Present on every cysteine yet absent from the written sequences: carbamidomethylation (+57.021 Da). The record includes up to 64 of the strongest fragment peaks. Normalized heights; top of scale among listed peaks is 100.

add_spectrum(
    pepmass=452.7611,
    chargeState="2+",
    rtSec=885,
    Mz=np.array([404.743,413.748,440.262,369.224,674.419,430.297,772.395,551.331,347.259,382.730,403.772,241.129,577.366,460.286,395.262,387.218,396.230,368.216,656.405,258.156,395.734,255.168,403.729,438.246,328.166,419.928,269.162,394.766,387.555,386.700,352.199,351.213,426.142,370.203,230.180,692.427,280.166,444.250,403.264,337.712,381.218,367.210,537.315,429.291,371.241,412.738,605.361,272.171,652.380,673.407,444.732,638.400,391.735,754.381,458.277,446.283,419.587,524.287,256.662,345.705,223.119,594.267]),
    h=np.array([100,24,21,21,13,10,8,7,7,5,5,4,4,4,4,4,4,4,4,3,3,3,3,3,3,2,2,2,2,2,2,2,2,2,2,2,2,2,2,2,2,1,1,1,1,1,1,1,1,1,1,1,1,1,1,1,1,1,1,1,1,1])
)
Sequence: K[Label:2H(4)]PFT[Phospho]PVK[Label:2H(4)], very high
PTMs: a SILAC label on K1, phosphorylation on T4 and a SILAC label on K7
Monoisotopic mass: 903.5071 Da
Precursor mass error: +0.6 ppm
Explained intensity: 20%
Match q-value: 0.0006
From protein: Phenylalanine--tRNA ligase alpha subunit (FARSA, Q9Y285)
Protein's organism: Homo sapiens
Residues whose order the peaks leave open: F3-T4
Annotation:
230.18,b2
328.17,b5++
337.71,y6-H3PO4++
347.26,y3
386.70,y6++
403.77,prec-H3PO4++
430.30,y4-H3PO4
444.25,prec-NH3++
460.29,b4-H3PO4
577.37,y5-H3PO4
656.41,b6-H3PO4
674.42,y6-H3PO4
754.38,b6
772.40,y6

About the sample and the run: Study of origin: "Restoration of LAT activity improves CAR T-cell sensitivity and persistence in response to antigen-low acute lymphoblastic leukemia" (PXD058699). Taxon: Homo sapiens. The sample: strain: Jurkat (CD22BBz CAR clone) co-incubated with NALM6; material: cells; time: 15 min co-incubation; extract: phosphopeptides (TiO2 and Fe-NTA enrichment); fraction: high pH fraction 5. Digest: trypsin. Instrument: Q Exactive HF-X (fragmentation by HCD).